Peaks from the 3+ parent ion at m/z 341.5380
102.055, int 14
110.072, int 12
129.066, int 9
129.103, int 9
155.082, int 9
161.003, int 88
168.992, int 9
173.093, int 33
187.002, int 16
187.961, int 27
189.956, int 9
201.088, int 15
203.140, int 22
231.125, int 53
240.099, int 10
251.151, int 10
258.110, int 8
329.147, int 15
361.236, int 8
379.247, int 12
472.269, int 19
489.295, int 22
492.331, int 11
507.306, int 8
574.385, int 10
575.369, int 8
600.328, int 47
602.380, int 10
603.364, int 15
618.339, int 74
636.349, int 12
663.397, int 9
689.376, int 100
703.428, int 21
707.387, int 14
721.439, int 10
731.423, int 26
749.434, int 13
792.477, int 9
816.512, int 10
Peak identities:
y2 +LA: 203.140
b2 +AE: 201.088
b3 +Q: 329.147
b6 +IKH: 707.387
b6-H2O: 689.376
a2: 173.093
internal IKH: 379.247
internal IKHI: 492.331
internal QIKH: 507.306
imm(E): 102.055
imm(H): 110.072
Proposed peptides:
- AEQIKHILA 80%
- anything else 20%

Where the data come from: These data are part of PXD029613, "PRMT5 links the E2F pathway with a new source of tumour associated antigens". Species: Homo sapiens. Experimental condition: strain: HCT116; material: colon cancer cells. Take into account that no protease digestion was applied to these peptides. Which instrument? Orbitrap Fusion Lumos.